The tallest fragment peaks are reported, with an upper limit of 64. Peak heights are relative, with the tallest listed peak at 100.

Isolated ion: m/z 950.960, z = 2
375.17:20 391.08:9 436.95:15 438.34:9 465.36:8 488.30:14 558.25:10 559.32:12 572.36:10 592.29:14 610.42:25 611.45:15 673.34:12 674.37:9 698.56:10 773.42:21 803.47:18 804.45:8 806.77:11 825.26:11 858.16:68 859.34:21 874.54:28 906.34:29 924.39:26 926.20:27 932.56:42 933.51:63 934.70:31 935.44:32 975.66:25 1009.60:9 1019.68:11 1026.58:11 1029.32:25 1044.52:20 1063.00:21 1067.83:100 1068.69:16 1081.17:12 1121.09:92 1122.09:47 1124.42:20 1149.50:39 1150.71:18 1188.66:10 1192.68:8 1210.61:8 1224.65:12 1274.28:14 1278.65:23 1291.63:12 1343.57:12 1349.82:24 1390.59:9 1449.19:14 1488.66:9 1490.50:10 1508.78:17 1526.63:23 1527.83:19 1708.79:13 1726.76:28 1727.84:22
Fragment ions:
375.17 → y(3)+ +SIR
488.30 → y(4)+ +L
559.32 → y(5)+ +A
803.47 → y(7)+ +ED
874.54 → y(8)+ +A
975.66 → y(9)+ +T
1149.50 → y(11)+ +SS
1278.65 → y(12)+ +E
1349.82 → y(13)+ +A
806.77 → y(15)++ +YV
1526.63 → b(15)+
1726.76 → b(17)+ +SI
1044.52 → y(10)-H2O+
1009.60 → b(10)-H2O+
1508.78 → b(15)-H2O+
1708.79 → b(17)-H2O+
804.45 → y(7)+ 13C
1727.84 → b(17)+ 13C
Match: TTSYVAESSTAEDALSIR
Confidence: 0.99
Could also be: nothing close
PTMs: none
Share of listed intensity explained: 26%
Cleavages seen: 11 of 17
From protein: NHS-like protein 3 (NHSL3, Q9P206)
Location: 112-129
Neutral mass: 1899.905 Da
Peptide ends: one end was not made by the enzyme
Order not shown by the fragments: T1-S3, Y4-V5, E12-D13, S16-I17

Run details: This sample is of Homo sapiens origin. CHAPS lysis, anti-NRBP1/2 or IgG immunoprecipitation on Protein G Dynabeads, 4–12% Bis-Tris gel, in-gel trypsin digestion; nanoLC C18 on LTQ Orbitrap XL (TOP5) or Orbitrap Elite (TOP25), data-dependent acquisition. Experimental condition: strain: MCF-7; material: cells; extract: immunoprecipitate, in-gel trypsin digest. The digesting enzyme was trypsin. Fragment m/z values are accurate only to about 0.5.